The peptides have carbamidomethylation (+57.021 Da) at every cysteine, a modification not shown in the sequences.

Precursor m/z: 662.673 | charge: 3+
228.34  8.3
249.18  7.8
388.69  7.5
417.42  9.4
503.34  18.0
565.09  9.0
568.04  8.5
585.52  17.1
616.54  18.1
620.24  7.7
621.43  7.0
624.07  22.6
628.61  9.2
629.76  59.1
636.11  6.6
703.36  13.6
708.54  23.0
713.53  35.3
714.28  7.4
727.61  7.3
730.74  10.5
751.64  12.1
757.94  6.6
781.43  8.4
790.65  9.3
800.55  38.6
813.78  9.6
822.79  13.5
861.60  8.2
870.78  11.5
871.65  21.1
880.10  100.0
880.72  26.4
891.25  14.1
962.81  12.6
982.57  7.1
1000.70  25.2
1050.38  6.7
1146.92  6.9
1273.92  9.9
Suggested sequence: VKDEVSAEKEASPPISGDK
How sure: 99%
Elemental formula: C84H140N22O33
Intensity explained: 60%
Bond coverage: 11 of 18
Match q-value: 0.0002
Protein: Microtubule-associated protein (MAP2, F1MEW3)
Location: 1093-1111
Species: Bos taurus
Neutral mass: 1984.997 Da
Residues the ladder does not order: V1-K2, S6-A7, P14-K19
Fragment assignments:
228.34  8.3 b2
249.18  7.8 ?
388.69  7.5 ?
417.42  9.4 ?
503.34  18.0 ?
565.09  9.0 y11^2+
568.04  8.5 ?
585.52  17.1 ?
616.54  18.1 y6
620.24  7.7 ?
621.43  7.0 ?
624.07  22.6 ?
628.61  9.2 b12-H2O^2+
629.76  59.1 y12^2+
636.11  6.6 ?
703.36  13.6 ?
708.54  23.0 y14^2+
713.53  35.3 y7
714.28  7.4 ?
727.61  7.3 ?
730.74  10.5 ?
751.64  12.1 ?
757.94  6.6 y15^2+
781.43  8.4 ?
790.65  9.3 ?
800.55  38.6 y8
813.78  9.6 y16-H2O^2+
822.79  13.5 y16^2+
861.60  8.2 ?
870.78  11.5 ?
871.65  21.1 y9
880.10  100.0 y17^2+
880.72  26.4 ?
891.25  14.1 ?
962.81  12.6 ?
982.57  7.1 y10-H2O
1000.70  25.2 y10
1050.38  6.7 ?
1146.92  6.9 ?
1273.92  9.9 b12

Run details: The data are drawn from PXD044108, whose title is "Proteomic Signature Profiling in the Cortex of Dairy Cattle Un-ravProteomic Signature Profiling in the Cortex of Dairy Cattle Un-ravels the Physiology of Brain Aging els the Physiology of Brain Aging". The biological source of the sample is Bos taurus. Sample conditions: material: brain cortex; health: healthy; treatment: aged (16-24 years). The protein sample was treated with trypsin for digestion. Mass spectrometer: LTQ Orbitrap. Fragmentation method: CID. Expect fragment mass errors of up to 0.5 m/z.